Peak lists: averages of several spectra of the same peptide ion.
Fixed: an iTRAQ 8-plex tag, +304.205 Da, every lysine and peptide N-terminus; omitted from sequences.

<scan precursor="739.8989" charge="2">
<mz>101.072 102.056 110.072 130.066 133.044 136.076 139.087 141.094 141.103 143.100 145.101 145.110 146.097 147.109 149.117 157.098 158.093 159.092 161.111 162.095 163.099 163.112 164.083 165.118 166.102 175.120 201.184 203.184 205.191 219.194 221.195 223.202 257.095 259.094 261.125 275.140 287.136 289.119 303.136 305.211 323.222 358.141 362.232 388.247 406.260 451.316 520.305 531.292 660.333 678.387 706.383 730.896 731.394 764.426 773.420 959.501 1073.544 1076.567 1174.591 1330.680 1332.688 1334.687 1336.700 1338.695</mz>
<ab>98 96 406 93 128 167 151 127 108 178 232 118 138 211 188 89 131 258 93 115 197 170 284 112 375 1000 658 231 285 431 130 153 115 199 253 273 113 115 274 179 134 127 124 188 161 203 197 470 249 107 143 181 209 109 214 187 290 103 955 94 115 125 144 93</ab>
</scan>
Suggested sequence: TNWLEGAVER, very high
Mods: only the fixed ones
Elemental formula: C58[13C]7H103N18[15N]O20
Theoretical neutral mass: 1477.7832 Da
Intensity explained: 32%
Cleavages seen: 7 of 9
From protein: Alkyl hydroperoxide reductase subunit F (ahpF, P35340)
Stretches of unproven order: G6-A7, V8-E9
Fragment matches: 175.120 y(1) | 531.292 y(5) | 660.333 y(6) | 773.420 y(7) | 959.501 y(8) | 1073.544 y(9) | 406.260 b(1) | 520.305 b(2) | 706.383 b(3) | 1076.567 b(7) | 158.093 y(1)-NH3 | 287.136 y(2)-NH3 | 678.387 a(3) | 730.896 prec-H2O++ | 731.394 prec-NH3++ | 102.056 imm(E) | 159.092 imm(W) | 305.211 whole tag

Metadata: The specimen is from Escherichia coli. For these spectra the fragmentation method was HCD.